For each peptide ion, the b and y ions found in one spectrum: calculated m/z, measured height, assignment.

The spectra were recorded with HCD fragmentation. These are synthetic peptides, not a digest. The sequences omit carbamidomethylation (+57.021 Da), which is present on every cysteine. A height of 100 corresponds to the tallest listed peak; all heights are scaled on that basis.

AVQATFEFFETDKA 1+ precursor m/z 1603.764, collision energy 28
471.256 29 b5
563.267 21 y5
618.325 23 b6
710.336 80 y6
747.367 59 b7
857.404 100 y7
894.436 69 b8
986.447 45 y8
1041.504 49 b9
1133.515 30 y9
1170.547 52 b10
1234.563 39 y10
1271.594 21 b11
1386.621 34 b12

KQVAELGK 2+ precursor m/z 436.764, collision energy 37
147.113 73 y1
204.134 100 y2
257.161 12 b2
317.218 79 y3
446.261 15 y4
517.298 30 y5
556.309 15 b5
616.366 36 y6
726.414 9 b7
744.425 18 y7

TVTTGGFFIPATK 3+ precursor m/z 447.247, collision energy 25
147.113 14 y1
201.123 36 b2
208.629 86 y4^2
265.171 8 y5^2
416.250 100 y4
517.262 8 b6
529.334 11 y5
664.330 33 b7
676.403 11 y6
811.398 25 b8
937.514 14 y9

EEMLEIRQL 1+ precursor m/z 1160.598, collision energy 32
259.092 16 b2
260.160 9 y2
390.133 27 b3
416.262 19 y3
503.217 17 b4
529.346 100 y4
632.260 34 b5
745.344 11 b6
901.445 53 b7
902.513 61 y7
1029.503 17 b8
1031.555 28 y8

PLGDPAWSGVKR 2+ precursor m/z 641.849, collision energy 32
175.119 8 y1
211.144 20 b2
268.166 9 b3
303.214 2 y2
383.193 52 b4
450.756 20 y8^2
459.304 4 y4
508.270 2 y9^2
536.780 5 y10^2
546.336 11 y5
551.282 2 b6
593.322 6 y11^2
732.415 11 y6
737.362 1 b7
803.452 6 y7
900.505 100 y8
1015.532 4 y9
1072.553 32 y10
1185.637 9 y11